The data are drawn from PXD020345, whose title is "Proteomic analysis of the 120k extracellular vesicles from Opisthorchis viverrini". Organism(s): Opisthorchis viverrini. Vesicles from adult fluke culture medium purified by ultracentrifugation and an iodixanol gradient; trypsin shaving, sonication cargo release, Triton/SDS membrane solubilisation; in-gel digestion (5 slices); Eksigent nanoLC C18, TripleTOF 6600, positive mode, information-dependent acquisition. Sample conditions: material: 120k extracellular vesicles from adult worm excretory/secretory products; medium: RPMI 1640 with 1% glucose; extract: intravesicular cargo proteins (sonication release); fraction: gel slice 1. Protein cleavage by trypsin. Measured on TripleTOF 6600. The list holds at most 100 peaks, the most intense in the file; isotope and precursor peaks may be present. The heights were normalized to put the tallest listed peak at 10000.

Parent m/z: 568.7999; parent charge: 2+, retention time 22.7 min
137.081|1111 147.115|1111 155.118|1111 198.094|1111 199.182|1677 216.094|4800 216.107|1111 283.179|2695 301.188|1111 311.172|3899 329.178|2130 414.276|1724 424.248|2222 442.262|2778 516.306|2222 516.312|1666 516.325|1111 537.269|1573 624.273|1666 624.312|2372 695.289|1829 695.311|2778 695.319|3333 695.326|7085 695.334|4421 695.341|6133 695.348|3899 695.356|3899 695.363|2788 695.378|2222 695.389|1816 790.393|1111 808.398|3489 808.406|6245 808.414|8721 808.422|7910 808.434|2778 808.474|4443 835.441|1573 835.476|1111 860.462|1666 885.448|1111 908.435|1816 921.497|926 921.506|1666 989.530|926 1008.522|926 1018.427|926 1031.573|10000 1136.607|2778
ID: AGSLIASNFEK, 0.99
PTMs: none
Formula: C50H81N13O17
Precursor error: -1.8 ppm
Intensity explained: 31%
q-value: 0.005
From protein: Prominin (T265_09955, A0A074ZEY6)
Taxon: Opisthorchis viverrini
Fragment matches: y7 at 808.422 | b3 at 216.094 | y6 at 695.334 | b4-H2O at 311.172 | b5 at 442.262 | parent at 1136.607 | y5 at 624.312 | b5-H2O at 424.248 | b4 at 329.178 | a5 at 414.276 | y8 at 921.506 | y4 at 537.269 | y1 at 147.115 | b3-H2O at 198.094 | a4 at 301.188 | y7-H2O at 790.393 | y9 at 1008.522